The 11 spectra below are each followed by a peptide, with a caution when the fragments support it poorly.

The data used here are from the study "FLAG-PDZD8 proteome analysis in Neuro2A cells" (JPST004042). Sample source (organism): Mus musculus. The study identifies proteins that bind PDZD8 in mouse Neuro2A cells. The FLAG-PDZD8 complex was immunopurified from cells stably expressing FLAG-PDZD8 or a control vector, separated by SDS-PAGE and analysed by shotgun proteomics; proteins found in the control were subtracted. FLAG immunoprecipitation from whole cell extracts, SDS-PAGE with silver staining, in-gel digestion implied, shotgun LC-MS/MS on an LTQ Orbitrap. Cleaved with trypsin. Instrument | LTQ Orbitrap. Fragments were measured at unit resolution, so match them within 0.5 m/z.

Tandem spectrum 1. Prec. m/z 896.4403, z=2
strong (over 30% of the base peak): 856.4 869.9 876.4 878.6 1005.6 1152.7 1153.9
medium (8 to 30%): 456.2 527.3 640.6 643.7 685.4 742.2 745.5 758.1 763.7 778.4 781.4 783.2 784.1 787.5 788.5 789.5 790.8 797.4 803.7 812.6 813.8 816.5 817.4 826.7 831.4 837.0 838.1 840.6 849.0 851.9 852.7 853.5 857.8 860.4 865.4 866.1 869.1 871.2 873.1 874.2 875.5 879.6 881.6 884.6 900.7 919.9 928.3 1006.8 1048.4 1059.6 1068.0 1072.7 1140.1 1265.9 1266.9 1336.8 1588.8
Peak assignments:
* 456.2 = b4+
* 527.3 = b5+
* 640.6 = b6+
* 787.5 = b7+
* 789.5 = y7+
* 1005.6 = y9+
* 1006.8 = y9+ isotope
* 1152.7 = y10+
* 1336.8 = y12+
Candidates:
1. (-17.03)-QKSEALFSESAQEQVK | very likely

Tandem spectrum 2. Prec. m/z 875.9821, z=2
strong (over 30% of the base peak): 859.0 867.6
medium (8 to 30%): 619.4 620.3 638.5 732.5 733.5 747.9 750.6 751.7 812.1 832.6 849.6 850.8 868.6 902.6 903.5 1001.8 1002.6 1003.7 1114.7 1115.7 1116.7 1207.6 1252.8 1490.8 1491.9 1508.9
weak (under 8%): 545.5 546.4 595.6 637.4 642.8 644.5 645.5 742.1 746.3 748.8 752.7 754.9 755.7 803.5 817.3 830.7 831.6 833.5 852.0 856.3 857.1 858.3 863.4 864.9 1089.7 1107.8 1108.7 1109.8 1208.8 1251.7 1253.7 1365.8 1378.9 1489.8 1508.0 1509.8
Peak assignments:
* 545.5 = y5+
* 619.4 = b5-H2O+
* 637.4 = b5+
* 644.5 = y6+
* 732.5 = b6-H2O+
* 750.6 = b6+
* 755.7 = y7-H2O+
* 831.6 = b7-H2O+
* 832.6 = b7-NH3+
* 833.5 = b7-NH3+ isotope
* 849.6 = b7+
* 902.6 = y8+
* 1001.8 = y9+
* 1089.7 = b9-H2O+
* 1107.8 = b9+
* 1114.7 = y10+
* 1251.7 = y11+
* 1489.8 = b13-H2O+
* 1490.8 = b13-NH3+
* 1491.9 = b13-NH3+ isotope
* 1508.0 = b13+
Candidates:
1. EKELHLVEEVSTLPK | near certain

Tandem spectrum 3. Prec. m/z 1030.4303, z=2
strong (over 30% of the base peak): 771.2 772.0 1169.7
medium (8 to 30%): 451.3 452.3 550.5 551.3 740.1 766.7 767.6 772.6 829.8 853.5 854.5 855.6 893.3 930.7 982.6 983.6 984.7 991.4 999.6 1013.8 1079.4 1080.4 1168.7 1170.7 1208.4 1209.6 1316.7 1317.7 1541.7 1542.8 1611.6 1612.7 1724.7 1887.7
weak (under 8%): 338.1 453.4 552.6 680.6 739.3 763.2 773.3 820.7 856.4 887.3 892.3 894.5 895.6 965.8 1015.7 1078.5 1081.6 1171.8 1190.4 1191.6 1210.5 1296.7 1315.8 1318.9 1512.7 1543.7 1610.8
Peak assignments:
* 338.1 = y2+
* 451.3 = y3+
* 452.3 = y3+ isotope
* 550.5 = y4+
* 766.7 = y6+
* 771.2 = y12++
* 853.5 = y7+
* 892.3 = b8+
* 982.6 = y8+
* 1078.5 = b9+
* 1168.7 = y9+
* 1190.4 = b10-NH3+
* 1315.8 = y10+
Candidates:
1. DSSDDPQM(+15.99)WESSEVLYR | near certain

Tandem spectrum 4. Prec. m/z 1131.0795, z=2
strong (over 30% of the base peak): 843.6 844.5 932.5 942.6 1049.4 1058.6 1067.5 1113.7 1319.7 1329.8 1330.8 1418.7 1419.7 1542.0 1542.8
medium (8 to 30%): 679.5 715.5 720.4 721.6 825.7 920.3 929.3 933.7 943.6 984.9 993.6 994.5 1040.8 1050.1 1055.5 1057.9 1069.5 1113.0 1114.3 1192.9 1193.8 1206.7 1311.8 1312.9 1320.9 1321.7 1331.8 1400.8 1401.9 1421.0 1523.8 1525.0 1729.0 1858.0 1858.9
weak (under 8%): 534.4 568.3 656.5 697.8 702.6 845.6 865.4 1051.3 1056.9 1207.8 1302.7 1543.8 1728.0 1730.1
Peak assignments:
* 534.4 = b4+
* 656.5 = y11-H2O++
* 720.4 = b6+
* 721.6 = b6+ isotope
* 843.6 = y7+
* 844.5 = y7+ isotope
* 929.3 = y16++
* 932.5 = b8+
* 933.7 = b8+ isotope
* 942.6 = y8+
* 943.6 = y8+ isotope
* 1040.8 = y18-H2O++
* 1069.5 = b9+
* 1192.9 = y10+
* 1193.8 = y10+ isotope
* 1206.7 = b10+
* 1207.8 = b10+ isotope
* 1302.7 = b11-NH3+
* 1311.8 = y11-H2O+
* 1319.7 = b11+
* 1320.9 = b11+ isotope
* 1329.8 = y11+
* 1330.8 = y11+ isotope
* 1400.8 = b12-H2O+
* 1401.9 = b12-H2O+ isotope
* 1418.7 = b12+
* 1419.7 = b12+ isotope
* 1523.8 = y13-H2O+
* 1542.0 = y13+
* 1542.8 = y13+ isotope
* 1728.0 = y15+
* 1729.0 = b15+
* 1730.1 = b15+ isotope
* 1858.0 = b16+
* 1858.9 = b16+ isotope
Candidates:
1. YLKEGEPDHHIVPNVEKEK | near certain

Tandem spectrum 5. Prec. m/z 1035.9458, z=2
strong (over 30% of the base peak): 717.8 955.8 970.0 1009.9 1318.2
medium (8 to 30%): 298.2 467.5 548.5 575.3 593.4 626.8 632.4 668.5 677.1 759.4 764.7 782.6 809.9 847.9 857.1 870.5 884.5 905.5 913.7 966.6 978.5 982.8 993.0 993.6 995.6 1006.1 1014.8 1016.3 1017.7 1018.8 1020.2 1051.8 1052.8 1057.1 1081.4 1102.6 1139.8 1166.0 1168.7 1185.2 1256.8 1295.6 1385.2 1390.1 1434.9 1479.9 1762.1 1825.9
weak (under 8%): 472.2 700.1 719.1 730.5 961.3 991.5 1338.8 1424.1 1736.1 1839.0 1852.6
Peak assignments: nothing assigned
Candidates: unknown

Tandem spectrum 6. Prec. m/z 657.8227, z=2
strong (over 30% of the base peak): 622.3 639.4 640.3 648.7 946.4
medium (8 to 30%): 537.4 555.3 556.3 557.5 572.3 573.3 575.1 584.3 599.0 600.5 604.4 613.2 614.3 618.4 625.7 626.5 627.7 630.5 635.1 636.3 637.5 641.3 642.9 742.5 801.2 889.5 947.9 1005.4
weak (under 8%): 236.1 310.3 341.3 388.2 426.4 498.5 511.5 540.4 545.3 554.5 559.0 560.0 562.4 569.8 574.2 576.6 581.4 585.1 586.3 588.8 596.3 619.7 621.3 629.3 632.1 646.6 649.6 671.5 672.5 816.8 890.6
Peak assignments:
* 310.3 = y2+
* 341.3 = a4+
* 426.4 = b5+
* 545.3 = a6+
* 555.3 = b6-H2O+
* 573.3 = b6+
* 574.2 = b6+ isotope
* 600.5 = y11++
* 648.7 = precursor-H2O++
* 671.5 = y5+
* 742.5 = y6+
* 889.5 = y7+
* 890.6 = y7+ isotope
* 946.4 = y8+
* 1005.4 = b10+
Candidates:
1. DGPVGFADFVYK | very likely

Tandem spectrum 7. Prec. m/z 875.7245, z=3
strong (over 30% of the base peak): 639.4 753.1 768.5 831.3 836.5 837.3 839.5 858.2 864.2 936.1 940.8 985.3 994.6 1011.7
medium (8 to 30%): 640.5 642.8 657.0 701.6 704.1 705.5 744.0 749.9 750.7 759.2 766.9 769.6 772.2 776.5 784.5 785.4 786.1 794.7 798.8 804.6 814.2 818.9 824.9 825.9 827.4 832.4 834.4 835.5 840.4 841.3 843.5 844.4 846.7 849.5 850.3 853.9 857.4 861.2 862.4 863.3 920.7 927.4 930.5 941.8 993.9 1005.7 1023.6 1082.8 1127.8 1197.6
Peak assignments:
* 639.4 = y5+
* 640.5 = y5+ isotope
* 753.1 = y14++
* 759.2 = b16-H3PO4++
* 768.5 = y6+
* 769.6 = y6+ isotope
* 794.7 = b17-H3PO4++
* 831.3 = y16-H3PO4++
* 836.5 = y15++
* 839.5 = y7+
* 840.4 = y7+ isotope
* 849.5 = b9-H2O+
* 940.8 = y8+
* 941.8 = y8+ isotope
* 993.9 = b20++ or b21-H3PO4++
* 1011.7 = y9+
* 1197.6 = y11+
Candidates:
1. ETAAAHQASSS(+79.97)PPIDAATAEPYGFR | toss-up
2. ET(+79.97)AAAHQASSSPPIDAATAEPYGFR | long shot
3. ETAAAHQASS(+79.97)SPPIDAATAEPYGFR | long shot
4. ETAAAHQAS(+79.97)SSPPIDAATAEPYGFR | long shot
Too few site-determining ions to place the modification firmly.

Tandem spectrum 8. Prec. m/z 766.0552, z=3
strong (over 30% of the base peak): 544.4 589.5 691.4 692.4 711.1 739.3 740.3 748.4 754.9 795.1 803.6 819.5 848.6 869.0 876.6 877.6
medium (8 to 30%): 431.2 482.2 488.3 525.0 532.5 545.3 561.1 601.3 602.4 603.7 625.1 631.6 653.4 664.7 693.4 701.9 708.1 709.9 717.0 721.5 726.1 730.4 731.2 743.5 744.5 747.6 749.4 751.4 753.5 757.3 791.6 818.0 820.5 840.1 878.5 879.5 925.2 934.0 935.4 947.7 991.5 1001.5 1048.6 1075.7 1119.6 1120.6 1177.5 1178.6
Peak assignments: nothing assigned
Candidates: not identified

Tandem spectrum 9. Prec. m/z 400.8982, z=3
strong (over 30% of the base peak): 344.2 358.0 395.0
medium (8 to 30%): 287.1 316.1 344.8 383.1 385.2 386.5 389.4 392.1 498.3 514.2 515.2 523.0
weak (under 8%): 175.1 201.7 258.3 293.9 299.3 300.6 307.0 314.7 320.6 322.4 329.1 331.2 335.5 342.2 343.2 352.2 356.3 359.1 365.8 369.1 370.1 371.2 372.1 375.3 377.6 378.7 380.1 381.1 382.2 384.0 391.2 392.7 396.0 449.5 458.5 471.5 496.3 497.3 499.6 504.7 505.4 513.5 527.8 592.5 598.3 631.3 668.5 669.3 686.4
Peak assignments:
* 175.1 = y1+
* 331.2 = y2+
* 344.2 = y6++
* 358.0 = y9+++
* 385.2 = y3-NH3+
* 395.0 = precursor-H2O+++
* 498.3 = y4-NH3+
* 514.2 = b4+
* 686.4 = b6+
Candidates:
1. ELRDTALARR | very likely

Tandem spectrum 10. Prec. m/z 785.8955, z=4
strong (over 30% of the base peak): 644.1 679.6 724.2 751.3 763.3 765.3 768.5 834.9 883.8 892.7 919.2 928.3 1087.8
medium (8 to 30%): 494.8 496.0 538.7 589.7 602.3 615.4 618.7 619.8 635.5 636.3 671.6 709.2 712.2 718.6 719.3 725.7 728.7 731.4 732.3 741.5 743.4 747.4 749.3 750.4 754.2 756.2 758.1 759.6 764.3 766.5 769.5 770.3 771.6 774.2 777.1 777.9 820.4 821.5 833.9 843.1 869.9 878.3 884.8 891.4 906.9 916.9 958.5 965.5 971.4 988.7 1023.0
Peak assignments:
* 602.3 = y5+
* 644.1 = y12++ or b6+
* 671.6 = b13++
* 679.6 = y13++
* 749.3 = y6+
* 820.4 = y7+
* 843.1 = b16++
* 891.4 = y8+
* 892.7 = b17++
* 928.3 = b18++
Candidates:
1. LVQSTDGYAGHVIIETVAPNSPAAM(+15.99)ADLQR | very likely

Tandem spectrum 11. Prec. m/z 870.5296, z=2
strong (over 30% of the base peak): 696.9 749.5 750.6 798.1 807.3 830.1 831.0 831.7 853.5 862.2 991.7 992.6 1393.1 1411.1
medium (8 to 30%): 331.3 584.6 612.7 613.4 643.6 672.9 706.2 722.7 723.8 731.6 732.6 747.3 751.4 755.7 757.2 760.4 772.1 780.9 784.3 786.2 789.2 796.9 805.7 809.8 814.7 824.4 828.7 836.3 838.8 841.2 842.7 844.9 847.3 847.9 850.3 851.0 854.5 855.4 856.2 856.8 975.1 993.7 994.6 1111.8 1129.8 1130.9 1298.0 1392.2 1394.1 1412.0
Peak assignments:
* 331.3 = y3+
* 612.7 = b6+ or y11-H2O++
* 731.6 = b7-H2O+
* 732.6 = b7-NH3+
* 749.5 = b7+
* 991.7 = y9+
Candidates:
1. KLISGIHPPPQKLPSK | very likely